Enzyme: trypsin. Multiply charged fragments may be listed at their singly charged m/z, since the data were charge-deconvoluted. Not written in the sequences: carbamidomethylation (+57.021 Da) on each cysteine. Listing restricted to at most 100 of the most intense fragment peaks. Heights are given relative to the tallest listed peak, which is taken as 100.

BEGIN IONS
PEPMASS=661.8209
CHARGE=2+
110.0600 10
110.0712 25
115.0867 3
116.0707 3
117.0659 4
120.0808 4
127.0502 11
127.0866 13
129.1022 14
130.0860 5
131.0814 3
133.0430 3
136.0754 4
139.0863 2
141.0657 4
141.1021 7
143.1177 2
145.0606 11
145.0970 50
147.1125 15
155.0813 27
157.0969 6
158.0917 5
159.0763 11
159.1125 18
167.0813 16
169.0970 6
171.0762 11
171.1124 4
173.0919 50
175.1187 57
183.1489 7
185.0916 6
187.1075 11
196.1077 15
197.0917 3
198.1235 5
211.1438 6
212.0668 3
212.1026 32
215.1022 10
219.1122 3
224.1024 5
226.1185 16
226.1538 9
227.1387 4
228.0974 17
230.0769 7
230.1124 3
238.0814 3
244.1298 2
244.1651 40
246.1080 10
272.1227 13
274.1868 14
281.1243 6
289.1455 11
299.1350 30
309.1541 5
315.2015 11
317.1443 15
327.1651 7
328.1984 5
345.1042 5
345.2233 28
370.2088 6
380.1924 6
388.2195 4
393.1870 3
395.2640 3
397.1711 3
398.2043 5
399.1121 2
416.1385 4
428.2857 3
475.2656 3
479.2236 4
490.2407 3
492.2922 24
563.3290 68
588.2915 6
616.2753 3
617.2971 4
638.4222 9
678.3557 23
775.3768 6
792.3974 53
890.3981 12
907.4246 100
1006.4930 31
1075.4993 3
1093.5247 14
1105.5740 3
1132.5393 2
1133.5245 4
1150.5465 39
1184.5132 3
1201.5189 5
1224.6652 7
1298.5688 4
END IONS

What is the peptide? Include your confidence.
ATGSVDNDAFAVR 99%

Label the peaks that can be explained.
907.4246 y8, 563.3290 y5, 175.1187 y1, 792.3974 y7, 145.0970 a2, 173.0919 b2, 1150.5465 y11, 212.1026 b3-H2O, 1006.4930 y9, 299.1350 b4-H2O, 345.2233 y3, 155.0813 b2-H2O, 492.2922 y4, 678.3557 y6, 159.1125 SV-CO internal, 228.0974 TGS-H2O internal, 226.1185 GSV-H2O internal, 317.1443 b4, 274.1868 y2, 1093.5247 y10, 890.3981 y8-NH3, 187.1075 SV internal, 127.0502 GS-H2O internal, 145.0606 GS internal, 159.0763 TG internal, 246.1080 TGS internal, 215.1022 VD internal, 230.0769 DN internal, 169.0970 SV-H2O internal, 775.3768 y7-NH3, 158.0917 y1-NH3, 398.2043 b5-H2O, 328.1984 y3-NH3, 345.1042 DND internal, 416.1385 DNDA internal, 120.0808 imm F, 1133.5245 y11-NH3, 617.2971 y12-H2O²⁺, 141.0657 TG-H2O internal, 117.0659 GS-CO internal, 171.1124 AV internal, 230.1124 b3, 131.0814 TG-CO internal, 219.1122 AF internal, 475.2656 y4-NH3, 1132.5393 y11-H2O, 143.1177 AV-CO internal, 244.1298 GSV internal